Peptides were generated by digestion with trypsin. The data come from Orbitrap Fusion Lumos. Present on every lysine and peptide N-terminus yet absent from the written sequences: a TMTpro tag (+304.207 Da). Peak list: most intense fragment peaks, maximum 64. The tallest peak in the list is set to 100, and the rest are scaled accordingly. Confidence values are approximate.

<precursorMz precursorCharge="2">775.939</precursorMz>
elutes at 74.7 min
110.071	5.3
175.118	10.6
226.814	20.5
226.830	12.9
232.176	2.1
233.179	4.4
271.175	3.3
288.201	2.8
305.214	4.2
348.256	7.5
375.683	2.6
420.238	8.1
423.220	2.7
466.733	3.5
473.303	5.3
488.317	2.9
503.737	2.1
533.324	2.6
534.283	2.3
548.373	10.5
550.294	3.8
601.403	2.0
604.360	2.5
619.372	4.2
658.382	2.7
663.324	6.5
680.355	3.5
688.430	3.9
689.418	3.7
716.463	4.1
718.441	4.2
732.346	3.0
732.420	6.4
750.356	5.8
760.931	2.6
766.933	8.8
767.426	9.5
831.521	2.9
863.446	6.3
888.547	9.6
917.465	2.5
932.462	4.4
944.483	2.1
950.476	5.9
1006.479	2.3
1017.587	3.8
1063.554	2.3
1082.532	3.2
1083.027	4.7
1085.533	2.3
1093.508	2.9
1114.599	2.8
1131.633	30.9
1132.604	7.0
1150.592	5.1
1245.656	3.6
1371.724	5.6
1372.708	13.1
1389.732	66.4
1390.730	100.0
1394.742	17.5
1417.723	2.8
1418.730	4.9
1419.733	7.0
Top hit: DNESLSLSILR [99%]
Calculated mass: 1549.8636 Da; Share of listed intensity explained: 29%; Precursor neutral mass: 1549.863 Da; Stretches of unproven order: none
Peak identities: 175.118 is y1 | 271.175 is y2-NH3 | 288.201 is y2 | 305.214 is intact tag | 420.238 is b1 | 488.317 is y4 | 534.283 is b2 | 601.403 is y5 | 663.324 is b3 | 688.430 is y6 | 732.346 is b4-H2O | 750.356 is b4 | 766.933 is parent-H2O++ | 767.426 is parent-NH3++ | 863.446 is b5 | 888.547 is y8 | 932.462 is b6-H2O | 950.476 is b6 | 1017.587 is y9 | 1063.554 is b7 | 1114.599 is y10-NH3 | 1131.633 is y10 | 1150.592 is b8 | 1245.656 is b9-H2O
Probable second peptide in the scan: IDAQISNSVSPNDFQMVR (3+), giving 533.324 is b2 | 604.360 is b3 | 680.355 is y5 | 732.420 is b4 | 1006.479 is y8 | 1093.508 is y9